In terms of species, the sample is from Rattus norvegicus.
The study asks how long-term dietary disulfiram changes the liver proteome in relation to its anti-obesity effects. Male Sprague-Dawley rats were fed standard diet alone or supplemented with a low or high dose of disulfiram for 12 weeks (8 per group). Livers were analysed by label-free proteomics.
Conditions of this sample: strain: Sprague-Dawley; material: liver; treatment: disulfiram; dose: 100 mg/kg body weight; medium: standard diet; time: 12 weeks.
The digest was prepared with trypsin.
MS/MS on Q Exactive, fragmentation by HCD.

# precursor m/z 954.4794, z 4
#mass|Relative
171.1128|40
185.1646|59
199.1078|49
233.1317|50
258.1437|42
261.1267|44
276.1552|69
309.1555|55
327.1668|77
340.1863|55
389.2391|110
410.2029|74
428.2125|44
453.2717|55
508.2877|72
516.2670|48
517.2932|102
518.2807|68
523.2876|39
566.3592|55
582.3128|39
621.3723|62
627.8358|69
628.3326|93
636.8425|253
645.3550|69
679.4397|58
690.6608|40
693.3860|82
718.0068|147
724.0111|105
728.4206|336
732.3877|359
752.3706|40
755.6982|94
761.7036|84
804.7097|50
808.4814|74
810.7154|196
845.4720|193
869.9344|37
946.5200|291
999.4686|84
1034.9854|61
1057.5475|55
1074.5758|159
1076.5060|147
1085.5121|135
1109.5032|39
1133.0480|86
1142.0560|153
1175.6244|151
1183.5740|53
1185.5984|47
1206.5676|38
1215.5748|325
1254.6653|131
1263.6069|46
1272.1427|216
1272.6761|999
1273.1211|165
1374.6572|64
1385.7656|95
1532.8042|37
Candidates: {"VISHAISEH[+57.0215]VEDAGVHSGDATLM[+15.9949]LPTQTISQGAIEK": "65%", "VISHAISE[+57.0215]HVEDAGVHSGDATLM[+15.9949]LPTQTISQGAIEK": "5%", "something unlisted": "30%"}
Localization is not certain.
Neutral mass: 3813.888 Da
Ions assigned for the leading candidate: PT-CO internal 171.11 | a2 185.16 | PT internal 199.11 | LM[+15.9949]-CO internal 233.13 | y2-H2O 258.14 | LM[+15.9949] internal 261.13 | y2 276.16 | PTQ-H2O internal 309.16 | PTQ internal 327.17 | y3 389.24 | PTQT internal 428.21 | b5 508.29 | b9++ 516.27 | y5 517.29 | b6 621.37 | y12-H2O++ 627.84 | y6-NH3 628.33 | y12++ 636.84 | y6 645.36 | y13++ 693.39 | b21+++ 724.01 | y7 732.39 | b22+++ 761.70 | b23+++ 810.72 | y8 845.47 | b16++ 869.93 | y9 946.52 | b19++ 999.47 | b20++ 1034.99 | y10-NH3 1057.55 | y10 1074.58 | b21-H2O++ 1076.51 | b21++ 1085.51 | b22-H2O++ 1133.05 | b22++ 1142.06 | y11 1175.62 | y23++ 1185.60 | b23-H2O++ 1206.57 | b23++ 1215.57 | y12-H2O 1254.67 | y12 1272.68 | b12 1374.66 | y13 1385.77 | y14 1532.80